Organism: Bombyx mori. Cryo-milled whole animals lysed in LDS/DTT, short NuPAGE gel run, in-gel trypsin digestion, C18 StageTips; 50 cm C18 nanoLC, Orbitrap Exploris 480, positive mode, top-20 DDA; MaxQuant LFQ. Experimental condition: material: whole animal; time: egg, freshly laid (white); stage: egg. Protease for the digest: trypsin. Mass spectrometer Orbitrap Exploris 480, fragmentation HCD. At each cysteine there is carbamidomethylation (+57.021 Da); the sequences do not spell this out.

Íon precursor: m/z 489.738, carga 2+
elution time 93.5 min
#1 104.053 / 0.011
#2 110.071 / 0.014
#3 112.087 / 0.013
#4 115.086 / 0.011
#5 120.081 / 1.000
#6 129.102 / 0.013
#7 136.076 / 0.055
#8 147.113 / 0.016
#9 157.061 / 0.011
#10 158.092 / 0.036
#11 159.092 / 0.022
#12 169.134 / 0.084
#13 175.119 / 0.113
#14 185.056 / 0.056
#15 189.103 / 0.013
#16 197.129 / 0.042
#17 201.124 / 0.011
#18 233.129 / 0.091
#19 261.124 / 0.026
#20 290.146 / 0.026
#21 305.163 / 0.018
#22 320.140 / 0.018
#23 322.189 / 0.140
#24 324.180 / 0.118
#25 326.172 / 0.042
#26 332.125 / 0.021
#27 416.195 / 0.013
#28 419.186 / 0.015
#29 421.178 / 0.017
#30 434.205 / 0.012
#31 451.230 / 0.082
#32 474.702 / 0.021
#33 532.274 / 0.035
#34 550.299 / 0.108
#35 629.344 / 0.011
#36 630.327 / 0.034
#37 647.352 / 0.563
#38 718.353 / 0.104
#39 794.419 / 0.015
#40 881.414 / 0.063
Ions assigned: 175.119: y(1) | 290.146: y(2) | 419.186: y(3) | 532.274: y(4) | 718.353: y(5) | 881.414: y(6) | 261.124: b(2) | 158.092: y(1)-NH3 | 233.129: a(2) | 112.087: immonium R-NH3 | 136.076: immonium Y | 159.092: immonium W
Candidate sequences:
1) PYWIEDR [secure, 99%]
Chemical formula: C46H63N11O13 | Share of listed intensity explained: 19% | Bond coverage: 6 of 6 | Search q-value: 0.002 | Cleavage: one end was not made by the enzyme